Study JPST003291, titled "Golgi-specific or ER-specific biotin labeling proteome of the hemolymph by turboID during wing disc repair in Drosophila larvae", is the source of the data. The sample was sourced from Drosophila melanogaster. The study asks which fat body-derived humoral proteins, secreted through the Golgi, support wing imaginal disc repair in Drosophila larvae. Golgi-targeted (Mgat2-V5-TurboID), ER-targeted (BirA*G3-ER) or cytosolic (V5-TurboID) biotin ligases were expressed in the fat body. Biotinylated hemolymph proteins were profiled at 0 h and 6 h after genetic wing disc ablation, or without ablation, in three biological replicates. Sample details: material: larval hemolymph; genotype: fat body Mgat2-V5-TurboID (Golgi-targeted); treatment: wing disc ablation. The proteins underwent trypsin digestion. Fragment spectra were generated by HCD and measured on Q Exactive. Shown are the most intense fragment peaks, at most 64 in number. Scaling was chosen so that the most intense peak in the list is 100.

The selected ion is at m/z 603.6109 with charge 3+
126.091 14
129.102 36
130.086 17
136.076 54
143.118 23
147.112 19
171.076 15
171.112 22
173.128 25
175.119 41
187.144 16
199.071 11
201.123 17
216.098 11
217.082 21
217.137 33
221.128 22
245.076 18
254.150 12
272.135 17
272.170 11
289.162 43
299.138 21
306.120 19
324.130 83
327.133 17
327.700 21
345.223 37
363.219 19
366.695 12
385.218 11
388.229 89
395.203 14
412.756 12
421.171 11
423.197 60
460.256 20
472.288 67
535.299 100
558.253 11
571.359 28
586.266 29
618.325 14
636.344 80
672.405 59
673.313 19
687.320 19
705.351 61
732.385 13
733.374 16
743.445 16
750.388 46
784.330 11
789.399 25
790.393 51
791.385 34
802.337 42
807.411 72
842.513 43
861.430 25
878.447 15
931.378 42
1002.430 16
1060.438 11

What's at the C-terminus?
It is arginine (R).

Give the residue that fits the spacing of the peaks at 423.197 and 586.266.
It works out to 163.069, which fits tyrosine (Y) (residue mass 163.063).

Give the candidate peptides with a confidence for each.
GEHVYTDEAGNTFVNR
Chance of being right: 0.99

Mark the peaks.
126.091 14 unknown
129.102 36 unknown
130.086 17 unknown
136.076 54 immonium Y
143.118 23 unknown
147.112 19 unknown
171.076 15 unknown
171.112 22 unknown
173.128 25 unknown
175.119 41 y_1
187.144 16 unknown
199.071 11 internal TD-H2O
201.123 17 unknown
216.098 11 internal NT
217.082 21 internal TD
217.137 33 unknown
221.128 22 unknown
245.076 18 internal DE
254.150 12 unknown
272.135 17 y_2-NH3
272.170 11 unknown
289.162 43 y_2
299.138 21 unknown
306.120 19 b_3-H2O
324.130 83 b_3
327.133 17 unknown
327.700 21 unknown
345.223 37 unknown
363.219 19 unknown
366.695 12 y_6-H2O(2+)
385.218 11 unknown
388.229 89 y_3
395.203 14 y_7-H2O(2+)
412.756 12 unknown
421.171 11 unknown
423.197 60 b_4
460.256 20 unknown
472.288 67 unknown
535.299 100 y_4
558.253 11 unknown
571.359 28 unknown
586.266 29 b_5
618.325 14 unknown
636.344 80 y_5
672.405 59 unknown
673.313 19 unknown
687.320 19 unknown
705.351 61 unknown
732.385 13 y_6-H2O
733.374 16 unknown
743.445 16 unknown
750.388 46 y_6
784.330 11 b_7-H2O
789.399 25 y_7-H2O
790.393 51 unknown
791.385 34 unknown
802.337 42 b_7
807.411 72 y_7
842.513 43 unknown
861.430 25 unknown
878.447 15 y_8
931.378 42 b_8
1002.430 16 unknown
1060.438 11 unknown

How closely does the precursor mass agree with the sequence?
Calc. m/z 603.6115, error -0.9 ppm.

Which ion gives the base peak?
At m/z 535.299 the ion is y_4, which denotes the last 4 residues (FVNR), charge 1+.